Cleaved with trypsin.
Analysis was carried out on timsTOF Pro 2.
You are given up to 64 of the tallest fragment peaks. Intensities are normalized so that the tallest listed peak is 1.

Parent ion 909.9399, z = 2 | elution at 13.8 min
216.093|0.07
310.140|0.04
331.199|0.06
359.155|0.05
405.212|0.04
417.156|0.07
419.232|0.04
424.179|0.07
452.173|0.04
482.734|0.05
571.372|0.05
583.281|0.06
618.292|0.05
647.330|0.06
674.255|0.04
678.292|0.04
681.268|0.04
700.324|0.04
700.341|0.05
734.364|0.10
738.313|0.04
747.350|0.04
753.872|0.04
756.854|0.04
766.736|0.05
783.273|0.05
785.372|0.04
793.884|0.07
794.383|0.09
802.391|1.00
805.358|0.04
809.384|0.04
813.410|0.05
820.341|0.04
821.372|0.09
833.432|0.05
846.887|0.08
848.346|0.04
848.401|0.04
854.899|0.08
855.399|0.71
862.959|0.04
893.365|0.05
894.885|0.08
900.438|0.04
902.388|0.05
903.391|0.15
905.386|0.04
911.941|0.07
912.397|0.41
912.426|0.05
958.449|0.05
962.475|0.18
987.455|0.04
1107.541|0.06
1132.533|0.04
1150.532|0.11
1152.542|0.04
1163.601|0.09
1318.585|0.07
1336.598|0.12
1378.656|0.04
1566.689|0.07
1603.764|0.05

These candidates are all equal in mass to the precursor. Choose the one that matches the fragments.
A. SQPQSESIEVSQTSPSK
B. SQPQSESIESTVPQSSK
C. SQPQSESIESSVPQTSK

Candidate A. Match counts for b and y ions: 9 for A, 6 for B and 6 for C.

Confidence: 0.99
Peak labels:
- y15^2, 802.39
- y9, 962.48
- y7, 734.36
- y15-17^2 13C, 794.38
- b4-17, 424.18
- b2, 216.09
- y15-17^2, 793.88
- y3, 331.20
- y6, 647.33
- y8, 833.43
- y15, 1603.76
- y13, 1378.66
- y14^2, 753.87